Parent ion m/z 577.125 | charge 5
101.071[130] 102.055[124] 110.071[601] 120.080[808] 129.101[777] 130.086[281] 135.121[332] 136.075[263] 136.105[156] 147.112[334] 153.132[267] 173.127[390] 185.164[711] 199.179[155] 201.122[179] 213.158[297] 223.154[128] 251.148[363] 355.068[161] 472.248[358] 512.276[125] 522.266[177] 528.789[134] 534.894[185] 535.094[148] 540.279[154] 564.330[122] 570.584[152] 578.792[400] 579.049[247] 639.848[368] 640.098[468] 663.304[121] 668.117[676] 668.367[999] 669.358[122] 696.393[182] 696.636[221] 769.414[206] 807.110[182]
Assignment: VILHLKEDQTEYLEERRIKEIVK - low, 60%
Explained peaks:
101.071 immonium Q
102.055 immonium E
110.071 immonium H
129.101 y1-H2O
130.086 y1-NH3
136.075 immonium Y
147.112 y1
185.164 a2
213.158 b2
769.414 y18 3+
807.110 y19 3+

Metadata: The sample material stems from Homo sapiens. Proteomic profiling of the brain-metastatic breast cancer cell line 231-BR, looking for biomarkers and therapeutic targets of brain metastasis. The runs appear to be fractions or samples (S1-S4) with replicate injections. The digesting enzyme was trypsin. The experiment used HCD for fragmentation.